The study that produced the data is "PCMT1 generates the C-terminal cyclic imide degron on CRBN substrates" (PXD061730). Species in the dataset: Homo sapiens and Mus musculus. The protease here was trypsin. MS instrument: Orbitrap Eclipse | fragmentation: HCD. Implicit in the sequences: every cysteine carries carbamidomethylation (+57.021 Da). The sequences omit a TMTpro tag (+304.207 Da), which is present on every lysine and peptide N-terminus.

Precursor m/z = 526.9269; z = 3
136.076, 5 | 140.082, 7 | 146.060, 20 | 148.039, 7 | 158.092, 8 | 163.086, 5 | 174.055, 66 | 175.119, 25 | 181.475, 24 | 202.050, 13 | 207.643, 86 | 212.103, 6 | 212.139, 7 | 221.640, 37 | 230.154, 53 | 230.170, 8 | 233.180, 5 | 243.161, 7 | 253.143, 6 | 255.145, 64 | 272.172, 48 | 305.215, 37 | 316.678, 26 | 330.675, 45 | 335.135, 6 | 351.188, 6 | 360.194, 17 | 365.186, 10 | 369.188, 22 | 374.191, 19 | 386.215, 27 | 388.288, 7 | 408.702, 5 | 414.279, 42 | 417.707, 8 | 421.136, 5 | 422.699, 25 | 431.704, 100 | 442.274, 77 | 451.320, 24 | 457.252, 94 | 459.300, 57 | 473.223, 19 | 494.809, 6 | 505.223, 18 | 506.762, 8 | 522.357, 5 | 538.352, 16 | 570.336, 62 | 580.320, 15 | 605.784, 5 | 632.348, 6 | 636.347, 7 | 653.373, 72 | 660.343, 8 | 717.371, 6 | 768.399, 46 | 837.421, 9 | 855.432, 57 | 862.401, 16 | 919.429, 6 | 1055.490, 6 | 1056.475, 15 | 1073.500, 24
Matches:
  HW[+31.9898]SDM[+15.9949]LANPR (confidence 0.90)
Modified residues: dioxidation on W2 and oxidation on M5 | Theoretical neutral mass: 1577.7581 Da | Mass error: +0.5 ppm | Explained intensity: 63% | Precursor neutral mass: 1577.759 Da | Stretches of unproven order: none
Annotated peaks: b4++ (431.704) | y4 (457.252) | b1 (442.274) | y6-CH4SO (653.373) | y2-NH3 (255.145) | y5 (570.336) | y8-CH4SO (855.432) | y2 (272.172) | y7-CH4SO (768.399) | b2++ (330.675) | a1 (414.279) | tag ion (305.215) | b1++ (221.640) | y3 (386.215) | b4-H2O++ (422.699) | y1 (175.119) | y9-CH4SO (1073.500) | y3-NH3 (369.188) | b3++ (374.191) | b5++ (505.223) | b4 (862.401) | b3-H2O++ (365.186) | y1-NH3 (158.092) | b2 (660.343) | y6 (717.371) | y8 (919.429) | internal-NP (212.103) | a2 (632.348) | internal-W[+31.9898]SD (421.136)